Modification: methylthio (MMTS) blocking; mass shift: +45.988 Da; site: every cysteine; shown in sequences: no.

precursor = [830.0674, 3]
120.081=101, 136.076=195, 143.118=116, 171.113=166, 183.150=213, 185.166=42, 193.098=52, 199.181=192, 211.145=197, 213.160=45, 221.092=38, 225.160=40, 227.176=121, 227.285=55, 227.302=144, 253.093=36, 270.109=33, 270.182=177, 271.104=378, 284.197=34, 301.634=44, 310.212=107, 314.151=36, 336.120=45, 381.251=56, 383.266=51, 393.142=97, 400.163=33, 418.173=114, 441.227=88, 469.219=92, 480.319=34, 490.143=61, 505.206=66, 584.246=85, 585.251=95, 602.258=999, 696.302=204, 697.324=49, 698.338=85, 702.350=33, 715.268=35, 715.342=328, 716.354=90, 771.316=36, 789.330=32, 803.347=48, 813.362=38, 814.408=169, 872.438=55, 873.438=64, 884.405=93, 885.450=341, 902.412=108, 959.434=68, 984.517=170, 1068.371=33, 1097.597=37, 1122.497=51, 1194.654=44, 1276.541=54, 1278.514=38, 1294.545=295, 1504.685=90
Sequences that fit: {"LLSDDGDSVGYGDPLVAVLPSFHD": "99%"}
Elemental formula: C111H166N26O39
Explained intensity: 82%
Bonds covered: 15 of 23
Neutral mass: 2487.180 Da
Specificity: one end was not made by the enzyme
Stretches of unproven order: S3-S8, G12-D13, H23-D24
Ion assignments:
120.081=101 (imm F), 136.076=195 (imm Y), 143.118=116 (int. VA-CO), 171.113=166 (int. VA), 183.150=213 (int. PL-CO), 185.166=42 (int. LV-CO), 193.098=52 (int. GY-CO), 199.181=192 (a2), 211.145=197 (int. PL), 213.160=45 (int. LV), 221.092=38 (int. GY), 225.160=40 (?), 227.176=121 (b2), 227.285=55 (?), 227.302=144 (?), 253.093=36 (y2-H2O), 270.109=33 (int. GDP), 270.182=177 (int. VAV), 271.104=378 (y2), 284.197=34 (int. LVA), 301.634=44 (y5(2+)), 310.212=107 (int. PLV), 314.151=36 (?), 336.120=45 (int. YGD), 381.251=56 (int. PLVA), 383.266=51 (int. LVAV), 393.142=97 (int. GYGD), 400.163=33 (y3-H2O), 418.173=114 (y3), 441.227=88 (?), 469.219=92 (int. PSFH), 480.319=34 (int. PLVAV), 490.143=61 (?), 505.206=66 (y4), 584.246=85 (y5-H2O), 585.251=95 (?), 602.258=999 (y5), 696.302=204 (?), 697.324=49 (?), 698.338=85 (?), 702.350=33 (?), 715.268=35 (?), 715.342=328 (y6), 716.354=90 (?), 771.316=36 (?), 789.330=32 (?), 803.347=48 (b8), 813.362=38 (?), 814.408=169 (y7), 872.438=55 (?), 873.438=64 (?), 884.405=93 (b9-H2O), 885.450=341 (y8), 902.412=108 (b9), 959.434=68 (b10), 984.517=170 (y9), 1068.371=33 (?), 1097.597=37 (y10), 1122.497=51 (b11), 1194.654=44 (y11), 1276.541=54 (b13-H2O), 1278.514=38 (?), 1294.545=295 (b13), 1504.685=90 (b15)

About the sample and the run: The sample analysed here came from Arabidopsis thaliana. Sample conditions: strain: Col-0; material: seedlings, 7-day-old; extract: streptavidin pull-down of biotinylated proteins, on-bead trypsin digest. Peptides were generated by digestion with trypsin. Fragmentation: HCD; instrument: Orbitrap Exploris 480.